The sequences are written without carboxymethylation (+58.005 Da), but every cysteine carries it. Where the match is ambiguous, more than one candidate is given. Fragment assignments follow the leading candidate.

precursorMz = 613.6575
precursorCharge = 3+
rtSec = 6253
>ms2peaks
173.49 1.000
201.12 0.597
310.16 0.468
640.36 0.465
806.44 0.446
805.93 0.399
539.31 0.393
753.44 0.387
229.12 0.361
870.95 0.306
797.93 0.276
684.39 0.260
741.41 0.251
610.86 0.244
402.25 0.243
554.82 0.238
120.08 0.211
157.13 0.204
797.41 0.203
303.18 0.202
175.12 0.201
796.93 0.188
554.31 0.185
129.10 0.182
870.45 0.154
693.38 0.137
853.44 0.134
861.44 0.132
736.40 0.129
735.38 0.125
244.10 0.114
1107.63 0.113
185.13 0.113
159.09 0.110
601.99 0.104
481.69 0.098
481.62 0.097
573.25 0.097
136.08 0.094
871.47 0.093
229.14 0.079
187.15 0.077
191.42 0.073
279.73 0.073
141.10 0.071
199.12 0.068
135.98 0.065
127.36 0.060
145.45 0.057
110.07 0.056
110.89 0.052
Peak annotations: {"a2": 201.12, "y5": 640.36, "y11^2 13C": 806.44, "y11^2": 805.93, "y4": 539.31, "y6": 753.44, "b2": 229.12, "y12^2 13C": 870.95, "y9^2": 684.39, "y10^2": 741.41, "y8^2": 610.86, "y3": 402.25, "y7^2 13C": 554.82, "immonium F": 120.08, "y11-NH3^2": 797.41, "y2": 303.18, "y1": 175.12, "y11-H2O^2": 796.93, "y7^2": 554.31, "y12^2": 870.45, "y12-H2O^2": 861.44, "EN internal": 244.10, "y7": 1107.63, "immonium H": 110.07}
Candidate peptides:
1) VEENFLK[Biotin]LTHVQR (high)
Modifications: biotinylation on K7
Molecular formula: C82H131N23O23S
Calculated mass: 1837.9509 Da
Error: -0.1 ppm
Explained intensity: 61%
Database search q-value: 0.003
From protein: PAT complex subunit CCDC47 (CCDC47, Q96A33)
Position in protein: 413-425
Protein's organism: Homo sapiens
Residues the ladder does not order: none

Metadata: The origin of the sample is Homo sapiens. Sample conditions: material: immortalized podocytes, streptavidin pulldown; treatment: BioID bait Rac1; genotype: wild type. Peptides were produced with trypsin as the protease. The mass spectrometer was Orbitrap Fusion.